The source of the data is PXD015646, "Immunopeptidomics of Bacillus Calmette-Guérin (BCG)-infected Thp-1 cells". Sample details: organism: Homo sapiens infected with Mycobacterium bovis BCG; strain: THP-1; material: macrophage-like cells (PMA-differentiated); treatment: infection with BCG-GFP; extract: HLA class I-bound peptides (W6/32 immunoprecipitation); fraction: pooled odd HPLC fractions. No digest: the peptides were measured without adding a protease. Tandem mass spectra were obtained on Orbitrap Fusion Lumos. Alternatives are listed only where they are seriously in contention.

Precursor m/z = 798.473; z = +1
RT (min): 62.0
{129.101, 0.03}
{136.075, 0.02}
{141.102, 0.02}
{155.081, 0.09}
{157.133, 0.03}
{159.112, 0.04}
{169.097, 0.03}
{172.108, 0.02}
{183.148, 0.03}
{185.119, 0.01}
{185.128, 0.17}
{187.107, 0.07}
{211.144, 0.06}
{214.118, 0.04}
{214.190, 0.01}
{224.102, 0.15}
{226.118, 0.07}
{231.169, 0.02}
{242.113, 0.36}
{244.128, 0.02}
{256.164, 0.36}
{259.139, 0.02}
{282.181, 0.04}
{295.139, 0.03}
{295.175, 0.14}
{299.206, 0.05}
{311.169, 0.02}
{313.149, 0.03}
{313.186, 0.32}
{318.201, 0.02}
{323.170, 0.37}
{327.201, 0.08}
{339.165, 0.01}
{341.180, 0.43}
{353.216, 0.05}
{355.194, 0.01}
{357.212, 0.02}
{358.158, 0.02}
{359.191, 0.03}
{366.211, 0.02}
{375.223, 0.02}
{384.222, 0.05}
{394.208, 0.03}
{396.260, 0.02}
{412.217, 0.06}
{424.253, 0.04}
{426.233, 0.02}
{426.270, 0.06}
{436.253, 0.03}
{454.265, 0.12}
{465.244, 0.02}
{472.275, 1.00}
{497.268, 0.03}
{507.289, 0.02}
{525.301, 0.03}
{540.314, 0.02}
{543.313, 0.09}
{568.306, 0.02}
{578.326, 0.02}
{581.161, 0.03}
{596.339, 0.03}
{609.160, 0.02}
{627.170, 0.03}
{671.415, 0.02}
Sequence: LAAAPGSVL
Confidence: possible, 55%
Next best: LAAAPTAAI, possible, 40%
Peak identities for the first candidate: 231.169: y2, 318.201: y3, 375.223: y4, 472.275: y5, 543.313: y6, 185.128: b2, 256.164: b3, 327.201: b4, 424.253: b5, 568.306: b7, 357.212: y4-H2O, 454.265: y5-H2O, 525.301: y6-H2O, 596.339: y7-H2O, 157.133: a2, 299.206: a4, 396.260: a5, 540.314: a7, 214.118: int AAA, 224.102: int PGS-H2O, 226.118: int APG, 242.113: int PGS, 244.128: int GSV, 311.169: int AAAP, 313.149: int APGS, 341.180: int PGSV